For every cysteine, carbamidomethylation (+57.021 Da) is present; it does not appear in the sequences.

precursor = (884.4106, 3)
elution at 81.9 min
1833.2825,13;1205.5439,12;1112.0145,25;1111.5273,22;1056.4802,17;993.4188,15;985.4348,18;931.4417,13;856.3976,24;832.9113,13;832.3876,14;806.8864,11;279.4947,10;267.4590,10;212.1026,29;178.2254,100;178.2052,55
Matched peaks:
856.3976	y(8)+
985.4348	y(9)+
1056.4802	y(10)+
806.8864	y(14)++
1111.5273	y(19)++
Call: AFPNPYADYNK(gg)SLAEGYFDAAGR
Assignment confidence: uncertain
Other possibilities: nothing close

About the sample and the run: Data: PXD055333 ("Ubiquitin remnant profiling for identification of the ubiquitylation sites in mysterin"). The origin of the sample is Homo sapiens. Experimental condition: strain: HEK293T; material: cells; extract: K-ε-GG ubiquitin remnant peptide enrichment. The digest was prepared with trypsin. Peptides were fragmented with HCD and the spectra were recorded on Orbitrap Fusion Lumos.